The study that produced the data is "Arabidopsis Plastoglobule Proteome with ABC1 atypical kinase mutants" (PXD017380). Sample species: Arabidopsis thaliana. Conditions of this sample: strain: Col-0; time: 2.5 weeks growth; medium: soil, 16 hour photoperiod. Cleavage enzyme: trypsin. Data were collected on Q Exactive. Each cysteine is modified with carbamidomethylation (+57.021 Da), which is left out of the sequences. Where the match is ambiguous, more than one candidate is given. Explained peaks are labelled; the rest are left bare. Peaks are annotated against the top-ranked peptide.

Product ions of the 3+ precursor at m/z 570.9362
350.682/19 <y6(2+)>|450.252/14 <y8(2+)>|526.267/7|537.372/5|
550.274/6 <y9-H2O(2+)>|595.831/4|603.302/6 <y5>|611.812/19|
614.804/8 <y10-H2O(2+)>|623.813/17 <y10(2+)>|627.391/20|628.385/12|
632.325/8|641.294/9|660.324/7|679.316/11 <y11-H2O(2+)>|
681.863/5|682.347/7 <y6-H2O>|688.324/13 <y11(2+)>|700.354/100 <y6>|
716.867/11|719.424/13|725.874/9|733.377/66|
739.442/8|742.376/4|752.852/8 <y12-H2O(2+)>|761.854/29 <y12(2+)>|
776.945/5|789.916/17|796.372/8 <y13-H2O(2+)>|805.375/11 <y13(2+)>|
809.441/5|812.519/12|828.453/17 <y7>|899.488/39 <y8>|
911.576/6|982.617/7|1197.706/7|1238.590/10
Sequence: TSFEEW(diox)AKPGHFSR, probability 85%
Calculated mass: 1709.7798 Da
Bonds covered: 8 of 13
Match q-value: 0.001
Measured neutral mass: 1709.787 Da